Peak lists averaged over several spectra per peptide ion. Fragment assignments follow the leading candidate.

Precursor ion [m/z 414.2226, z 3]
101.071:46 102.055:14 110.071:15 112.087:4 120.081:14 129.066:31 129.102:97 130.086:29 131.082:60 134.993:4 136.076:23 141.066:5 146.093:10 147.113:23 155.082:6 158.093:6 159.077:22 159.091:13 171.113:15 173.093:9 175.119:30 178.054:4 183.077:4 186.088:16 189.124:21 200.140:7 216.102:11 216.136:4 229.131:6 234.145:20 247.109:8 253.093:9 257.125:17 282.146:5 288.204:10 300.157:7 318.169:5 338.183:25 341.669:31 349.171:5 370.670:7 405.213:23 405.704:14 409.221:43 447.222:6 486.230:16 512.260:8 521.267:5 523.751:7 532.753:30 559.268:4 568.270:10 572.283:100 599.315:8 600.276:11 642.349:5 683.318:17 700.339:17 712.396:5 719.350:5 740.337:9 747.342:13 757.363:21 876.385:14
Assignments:
147.113	y1 +K
234.145	y2 +S
349.171	y3 +D
486.230	y4 +H
599.315	y5 +L
300.157	y5^2+
712.396	y6 +L
521.267	y9^2+ +EAE
200.140	b2 +AK
642.349	b6
129.102	y1-H2O
130.086	y1-NH3
216.136	y2-H2O
512.260	y9-H2O^2+
102.055	imm. E
110.071	imm. H
Candidate: AKEAELLHDSK
Est. probability: 0.90
Mods: none
Chemical formula: C53H89N15O19
Calculated monoisotopic mass: 1239.6459 Da
Bonds covered: 7 of 10
Residues the ladder does not order: A1-K2, E3-E5

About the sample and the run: The biological source of the sample is Escherichia coli. Fragmented using HCD.